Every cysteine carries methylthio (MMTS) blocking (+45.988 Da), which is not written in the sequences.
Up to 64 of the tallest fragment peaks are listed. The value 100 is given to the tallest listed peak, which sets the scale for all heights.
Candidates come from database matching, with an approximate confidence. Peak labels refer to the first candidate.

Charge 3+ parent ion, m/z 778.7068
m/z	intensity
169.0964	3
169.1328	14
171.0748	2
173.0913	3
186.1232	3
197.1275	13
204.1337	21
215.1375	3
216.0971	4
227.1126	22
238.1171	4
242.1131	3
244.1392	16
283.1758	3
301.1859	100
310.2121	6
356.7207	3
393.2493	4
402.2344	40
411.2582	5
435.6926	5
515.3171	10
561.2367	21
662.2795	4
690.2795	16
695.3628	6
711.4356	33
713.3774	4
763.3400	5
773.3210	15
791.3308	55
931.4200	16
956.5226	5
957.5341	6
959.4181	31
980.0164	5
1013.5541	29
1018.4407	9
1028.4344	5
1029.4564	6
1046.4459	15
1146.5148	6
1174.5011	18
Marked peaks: 301.1859 (y3); 791.3308 (b6); 402.2344 (y4); 711.4356 (y7); 959.4181 (b8); 1013.5541 (y11); 227.1126 (b2-NH3); 204.1337 (y2); 561.2367 (b4); 1174.5011 (b10); 931.4200 (a8); 244.1392 (b2); 690.2795 (b5); 1046.4459 (b9); 773.3210 (b6-H2O); 169.1328 (PV-CO internal); 197.1275 (PV internal); 515.3171 (y5); 957.5341 (y10 iso1); 1146.5148 (a10); 310.2121 (PVL internal); 411.2582 (TPVL internal); 956.5226 (y10); 1028.4344 (b9-H2O); 435.6926 (b7-H2O^2); 216.0971 (SQ internal); 283.1758 (y3-H2O); 169.0964 (PA internal); 186.1232 (y2-H2O); 215.1375 (LT internal)
Assignment: SRW(ox)DETPASQM(ox)GGSTPVLTPGK
Probability correct: 75%
Alternative assignments: something unlisted 25%
Precursor neutral mass: 2333.099 Da

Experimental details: The sample comes from Homo sapiens. Digestion enzyme: trypsin. Instrument: Q Exactive; fragmentation: HCD.